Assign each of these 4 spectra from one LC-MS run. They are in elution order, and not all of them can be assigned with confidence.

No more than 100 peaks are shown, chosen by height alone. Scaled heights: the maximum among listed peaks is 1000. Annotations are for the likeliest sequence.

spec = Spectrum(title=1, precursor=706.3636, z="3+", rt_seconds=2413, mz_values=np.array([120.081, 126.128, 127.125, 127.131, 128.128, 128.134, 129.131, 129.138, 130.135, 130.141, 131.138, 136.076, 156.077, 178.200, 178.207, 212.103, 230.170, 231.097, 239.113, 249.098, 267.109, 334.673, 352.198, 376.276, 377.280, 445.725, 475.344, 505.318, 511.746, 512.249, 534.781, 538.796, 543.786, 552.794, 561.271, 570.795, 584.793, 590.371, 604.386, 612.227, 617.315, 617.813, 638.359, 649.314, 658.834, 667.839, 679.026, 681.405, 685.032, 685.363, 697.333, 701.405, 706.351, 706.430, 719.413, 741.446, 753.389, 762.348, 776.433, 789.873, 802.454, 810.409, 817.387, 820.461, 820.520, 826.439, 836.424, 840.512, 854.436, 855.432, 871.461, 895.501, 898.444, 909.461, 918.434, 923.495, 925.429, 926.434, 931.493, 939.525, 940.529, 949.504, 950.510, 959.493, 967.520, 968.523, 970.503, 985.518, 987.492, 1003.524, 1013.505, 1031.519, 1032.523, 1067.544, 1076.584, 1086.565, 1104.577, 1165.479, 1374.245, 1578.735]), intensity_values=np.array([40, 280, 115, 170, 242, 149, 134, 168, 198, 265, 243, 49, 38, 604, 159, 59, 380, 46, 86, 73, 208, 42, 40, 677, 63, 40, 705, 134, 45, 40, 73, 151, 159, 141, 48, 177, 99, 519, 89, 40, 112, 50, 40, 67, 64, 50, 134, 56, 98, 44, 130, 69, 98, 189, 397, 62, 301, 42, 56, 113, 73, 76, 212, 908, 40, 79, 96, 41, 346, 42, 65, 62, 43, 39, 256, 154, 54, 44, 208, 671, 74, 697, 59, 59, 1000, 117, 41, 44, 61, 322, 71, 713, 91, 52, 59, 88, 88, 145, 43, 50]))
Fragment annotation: 376.276 y1; 475.344 y2; 590.371 y3; 719.413 y4; 820.461 y5; 949.504 y6; 1086.565 y7; 543.786 y7 2+; 817.387 b7; 918.434 b8; 1031.519 b9; 584.793 b10 2+; 649.314 b11 2+; 701.405 y4-H2O; 802.454 y5-H2O; 931.493 y6-H2O; 534.781 y7-H2O 2+; 638.359 b6-CH4SO; 753.389 b7-CH4SO; 854.436 b8-CH4SO; 967.520 b9-CH4SO; 1013.505 b9-H2O; 1104.577 b10-CH4SO; 1578.735 b14-CH4SO; 1003.524 a9; 685.032 precursor-CH4SO 3+; 231.097 int ET; 239.113 int HE-CO; 249.098 int HE-H2O; 267.109 int HE; 352.198 int TLH; 230.170 whole tag; 126.128 reporter; 127.125 reporter; 127.131 reporter; 128.128 reporter; 128.134 reporter; 129.131 reporter; 129.138 reporter; 130.135 reporter; 130.141 reporter; 131.138 reporter; 377.280 y1 M+1; 685.363 precursor-CH4SO 3+ M+1; 855.432 b8-CH4SO M+1; 950.510 y6 M+1; 968.523 b9-CH4SO M+1; 1032.523 b9 M+1
Rank 1: LGLM[Oxidation]RDDTLHETEDVK[TMT6plex]
P(correct): 0.99
Theoretical neutral mass: 2116.0673 Da | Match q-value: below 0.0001 | Measured neutral mass: 2116.069 Da

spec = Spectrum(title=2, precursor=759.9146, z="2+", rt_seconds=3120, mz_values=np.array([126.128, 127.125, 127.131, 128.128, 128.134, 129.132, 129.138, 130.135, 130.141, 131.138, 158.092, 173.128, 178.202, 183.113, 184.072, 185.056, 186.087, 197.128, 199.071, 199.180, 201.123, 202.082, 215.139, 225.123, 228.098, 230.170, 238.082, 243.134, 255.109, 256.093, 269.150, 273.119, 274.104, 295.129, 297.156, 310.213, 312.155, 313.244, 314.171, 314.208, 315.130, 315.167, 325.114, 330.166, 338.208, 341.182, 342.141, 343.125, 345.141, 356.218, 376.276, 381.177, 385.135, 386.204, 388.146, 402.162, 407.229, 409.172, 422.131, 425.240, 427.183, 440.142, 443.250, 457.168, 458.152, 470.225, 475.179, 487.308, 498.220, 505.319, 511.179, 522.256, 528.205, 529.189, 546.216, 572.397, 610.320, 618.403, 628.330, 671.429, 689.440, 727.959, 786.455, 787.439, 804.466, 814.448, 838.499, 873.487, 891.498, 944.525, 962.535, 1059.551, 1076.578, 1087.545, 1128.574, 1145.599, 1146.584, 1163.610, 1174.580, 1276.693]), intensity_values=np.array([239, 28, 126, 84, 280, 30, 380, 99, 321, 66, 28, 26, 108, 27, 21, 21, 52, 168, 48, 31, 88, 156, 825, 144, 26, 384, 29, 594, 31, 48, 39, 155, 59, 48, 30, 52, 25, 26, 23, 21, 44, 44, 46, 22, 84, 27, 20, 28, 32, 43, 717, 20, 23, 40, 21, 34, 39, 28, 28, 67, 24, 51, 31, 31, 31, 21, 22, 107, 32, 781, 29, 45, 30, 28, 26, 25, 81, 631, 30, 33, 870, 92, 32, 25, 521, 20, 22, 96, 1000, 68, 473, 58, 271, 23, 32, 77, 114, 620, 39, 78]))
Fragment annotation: 376.276 y1; 505.319 y2; 618.403 y3; 689.440 y4; 804.466 y5; 891.498 y6; 962.535 y7; 1076.578 y8; 1163.610 y9; 1276.693 y10; 243.134 b2; 356.218 b3; 443.250 b4; 628.330 b6; 487.308 y2-H2O; 671.429 y4-H2O; 786.455 y5-H2O; 787.439 y5-NH3; 873.487 y6-H2O; 944.525 y7-H2O; 1059.551 y8-NH3; 1145.599 y9-H2O; 1146.584 y9-NH3; 225.123 b2-H2O; 338.208 b3-H2O; 425.240 b4-H2O; 610.320 b6-H2O; 215.139 a2; 158.092 int NA-CO; 173.128 int IS-CO; 183.113 int IS-H2O; 184.072 int SN-H2O; 186.087 int NA; 201.123 int IS; 202.082 int SN; 255.109 int SNA-H2O; 256.093 int ASD-H2O; 273.119 int SNA; 274.104 int ASD; 297.156 int ISN-H2O; 314.171 int ALE; 314.208 int LIS; 315.167 int ISN; 345.141 int ASDA; 386.204 int ISNA; 388.146 int NASD; 230.170 whole tag; 126.128 reporter; 127.125 reporter; 127.131 reporter; 128.128 reporter; 128.134 reporter; 129.132 reporter; 129.138 reporter; 130.135 reporter; 130.141 reporter; 131.138 reporter
Rank 1: ELISNASDALEK[TMT6plex]
P(correct): 0.99
Theoretical neutral mass: 1517.8140 Da | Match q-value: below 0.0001 | Measured neutral mass: 1517.815 Da

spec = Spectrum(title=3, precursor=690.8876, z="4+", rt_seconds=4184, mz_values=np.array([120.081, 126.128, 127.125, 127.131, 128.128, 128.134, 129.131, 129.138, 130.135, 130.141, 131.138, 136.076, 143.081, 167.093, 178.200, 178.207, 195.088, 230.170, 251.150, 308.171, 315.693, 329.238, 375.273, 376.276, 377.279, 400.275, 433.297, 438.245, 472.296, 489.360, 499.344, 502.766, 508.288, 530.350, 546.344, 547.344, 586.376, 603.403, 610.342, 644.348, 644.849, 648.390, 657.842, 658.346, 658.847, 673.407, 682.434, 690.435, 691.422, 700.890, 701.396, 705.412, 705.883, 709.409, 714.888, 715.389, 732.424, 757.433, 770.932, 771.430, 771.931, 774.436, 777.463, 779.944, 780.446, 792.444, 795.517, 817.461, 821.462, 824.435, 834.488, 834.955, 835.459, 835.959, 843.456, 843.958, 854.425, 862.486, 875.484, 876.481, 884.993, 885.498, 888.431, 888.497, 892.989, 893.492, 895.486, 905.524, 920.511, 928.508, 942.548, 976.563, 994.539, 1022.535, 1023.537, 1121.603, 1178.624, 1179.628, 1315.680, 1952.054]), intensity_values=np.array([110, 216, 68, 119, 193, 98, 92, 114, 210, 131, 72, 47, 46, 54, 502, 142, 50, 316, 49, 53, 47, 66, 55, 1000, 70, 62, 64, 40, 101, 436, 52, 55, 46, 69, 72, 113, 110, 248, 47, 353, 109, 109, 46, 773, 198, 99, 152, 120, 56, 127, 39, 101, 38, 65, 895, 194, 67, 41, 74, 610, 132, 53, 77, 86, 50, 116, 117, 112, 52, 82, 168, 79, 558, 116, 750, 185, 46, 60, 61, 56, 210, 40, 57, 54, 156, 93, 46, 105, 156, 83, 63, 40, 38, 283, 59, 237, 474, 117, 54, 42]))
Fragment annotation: none made
Rank 1: not identified
Measured neutral mass: 2759.521 Da

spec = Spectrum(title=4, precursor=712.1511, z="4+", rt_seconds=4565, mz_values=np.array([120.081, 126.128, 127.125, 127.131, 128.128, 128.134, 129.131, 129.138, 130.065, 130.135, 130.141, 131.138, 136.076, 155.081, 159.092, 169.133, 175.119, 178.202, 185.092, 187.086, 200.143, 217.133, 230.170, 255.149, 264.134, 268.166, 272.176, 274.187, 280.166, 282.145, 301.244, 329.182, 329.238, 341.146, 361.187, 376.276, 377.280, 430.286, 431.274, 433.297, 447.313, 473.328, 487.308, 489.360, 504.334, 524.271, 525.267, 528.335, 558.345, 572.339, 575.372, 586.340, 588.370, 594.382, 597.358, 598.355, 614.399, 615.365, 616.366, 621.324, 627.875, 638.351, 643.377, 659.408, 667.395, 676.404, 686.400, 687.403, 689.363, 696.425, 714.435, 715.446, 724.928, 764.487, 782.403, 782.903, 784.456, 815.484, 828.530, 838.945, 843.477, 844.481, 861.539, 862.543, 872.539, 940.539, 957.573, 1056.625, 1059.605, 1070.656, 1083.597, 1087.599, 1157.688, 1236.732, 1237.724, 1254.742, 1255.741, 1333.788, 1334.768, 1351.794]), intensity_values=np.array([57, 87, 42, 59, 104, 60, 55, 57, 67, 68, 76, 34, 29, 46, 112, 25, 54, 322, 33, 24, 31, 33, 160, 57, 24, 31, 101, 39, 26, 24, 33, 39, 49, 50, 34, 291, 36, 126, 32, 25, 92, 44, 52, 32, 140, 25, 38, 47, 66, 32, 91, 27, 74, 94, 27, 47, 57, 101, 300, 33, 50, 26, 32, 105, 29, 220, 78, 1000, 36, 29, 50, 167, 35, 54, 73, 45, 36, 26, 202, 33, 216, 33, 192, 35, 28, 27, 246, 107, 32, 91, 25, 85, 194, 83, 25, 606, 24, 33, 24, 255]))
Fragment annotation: 376.276 y1; 504.334 y2; 575.372 y3; 872.539 y6; 1056.625 y8; 838.945 b15 2+; 487.308 y2-NH3; 558.345 y3-NH3; 1059.605 y17-NH3 2+; 272.176 a2; 159.092 immonium W; 230.170 whole tag; 126.128 reporter; 127.125 reporter; 127.131 reporter; 128.128 reporter; 128.134 reporter; 129.131 reporter; 129.138 reporter; 130.135 reporter; 130.141 reporter; 131.138 reporter; 377.280 y1 M+1
Rank 1: WLPAGDALLQM[Oxidation]ITIHLPSPVTAQK[TMT6plex]
P(correct): 0.80
Measured neutral mass: 2844.575 Da

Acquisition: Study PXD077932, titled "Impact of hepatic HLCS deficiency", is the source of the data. The sample was prepared from Mus musculus. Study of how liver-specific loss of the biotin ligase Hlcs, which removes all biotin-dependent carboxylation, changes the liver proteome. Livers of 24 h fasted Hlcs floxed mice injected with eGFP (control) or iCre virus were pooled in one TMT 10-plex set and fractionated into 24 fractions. Enzyme used for proteolysis: trypsin. Fragment spectra were generated by HCD and measured on Orbitrap Fusion Lumos.